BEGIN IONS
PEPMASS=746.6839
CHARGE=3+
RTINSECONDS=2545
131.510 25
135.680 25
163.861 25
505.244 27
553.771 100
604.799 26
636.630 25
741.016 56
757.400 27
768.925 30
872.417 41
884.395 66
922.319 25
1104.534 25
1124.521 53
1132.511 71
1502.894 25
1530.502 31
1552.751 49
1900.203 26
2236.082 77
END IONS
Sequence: [Gln->pyro-Glu]-QMARELGDFTPHDNEPGKGR 0.90
Mods: cyclisation to pyroglutamate on the N-terminus
Chemical formula: C94H144N30O32S
Calculated monoisotopic mass: 2237.0284 Da
Error: +0.7 ppm
Explained intensity: 45%
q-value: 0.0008
Protein match: PAX3- and PAX7-binding protein 1 (PAXBP1, Q9Y5B6)
Location: 233-252
Protein's organism: Homo sapiens
Measured neutral mass: 2237.030 Da
Peaks accounted for: 505.244 (y9^2), 553.771 (y10^2), 741.016 (prec-NH3^3), 757.400 (y7), 872.417 (y8), 884.395 (b8), 1132.511 (b10)

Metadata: Biological source: Homo sapiens. Sample details: strain: HEK293T; material: cells; extract: in-gel tryptic digest of gel slices. Protease for the digest: trypsin. MS instrument: Orbitrap Fusion | fragmentation: HCD.